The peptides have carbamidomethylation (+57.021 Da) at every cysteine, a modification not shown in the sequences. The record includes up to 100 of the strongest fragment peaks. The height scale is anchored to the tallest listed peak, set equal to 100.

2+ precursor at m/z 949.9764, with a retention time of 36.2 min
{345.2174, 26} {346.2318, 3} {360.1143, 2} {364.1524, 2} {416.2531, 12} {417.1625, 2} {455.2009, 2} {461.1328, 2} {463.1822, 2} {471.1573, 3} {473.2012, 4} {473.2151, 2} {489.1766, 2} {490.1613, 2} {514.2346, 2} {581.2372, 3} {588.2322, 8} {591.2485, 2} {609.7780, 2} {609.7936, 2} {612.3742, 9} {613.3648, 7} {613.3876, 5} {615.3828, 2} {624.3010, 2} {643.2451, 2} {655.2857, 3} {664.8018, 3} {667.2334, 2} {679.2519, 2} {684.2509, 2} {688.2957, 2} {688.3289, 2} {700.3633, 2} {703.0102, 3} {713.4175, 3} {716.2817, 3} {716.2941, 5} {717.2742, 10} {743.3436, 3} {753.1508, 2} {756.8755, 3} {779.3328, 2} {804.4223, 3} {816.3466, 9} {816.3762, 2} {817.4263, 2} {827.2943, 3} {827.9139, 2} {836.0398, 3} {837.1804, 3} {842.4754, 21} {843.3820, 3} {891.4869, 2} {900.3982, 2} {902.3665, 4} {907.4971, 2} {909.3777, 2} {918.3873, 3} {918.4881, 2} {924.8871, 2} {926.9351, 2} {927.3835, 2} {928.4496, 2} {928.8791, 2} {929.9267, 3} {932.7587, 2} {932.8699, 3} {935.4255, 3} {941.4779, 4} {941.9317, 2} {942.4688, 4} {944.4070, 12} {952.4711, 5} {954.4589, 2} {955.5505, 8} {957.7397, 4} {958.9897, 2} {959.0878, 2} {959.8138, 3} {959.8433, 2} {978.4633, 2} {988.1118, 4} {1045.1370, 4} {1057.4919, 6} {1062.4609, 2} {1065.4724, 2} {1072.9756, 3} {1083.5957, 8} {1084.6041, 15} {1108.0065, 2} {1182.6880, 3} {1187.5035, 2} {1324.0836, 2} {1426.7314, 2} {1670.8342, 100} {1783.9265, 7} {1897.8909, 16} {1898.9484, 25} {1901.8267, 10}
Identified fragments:
m/z 345.2174: y3+
m/z 416.2531: y4+
m/z 455.2009: b4-H2O+
m/z 473.2012: b4+
m/z 588.2322: b5+
m/z 612.3742: y6+
m/z 713.4175: y7+
m/z 716.2941: PM(+15.99)DEVQ internal
m/z 717.2742: b6+
m/z 816.3466: b7+
m/z 842.4754: y8+
m/z 927.3835: b8-NH3+
m/z 941.4779: p-NH3++
m/z 944.4070: b8+
m/z 955.5505: y9+
m/z 1057.4919: b9+
m/z 1083.5957: y10+
m/z 1182.6880: y11+
m/z 1426.7314: y13+
m/z 1670.8342: y15+
m/z 1783.9265: y16+
m/z 1898.9484: p+
Match: DLPM(+15.99)DEVQIETPVAPTK (0.99)
Explained intensity: 55%
Cleavages seen: 12 of 16
Protein: Uracil phosphoribosyltransferase (upp, B8GYP3)
Position in protein: 47-63
Taxon: Caulobacter vibrioides
Neutral mass: 1897.938 Da

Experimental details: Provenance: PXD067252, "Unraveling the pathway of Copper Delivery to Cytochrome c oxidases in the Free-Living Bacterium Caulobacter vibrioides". Organism(s): Caulobacter vibrioides NA1000. Proteins were cut into peptides with trypsin. Data were collected on timsTOF Pro.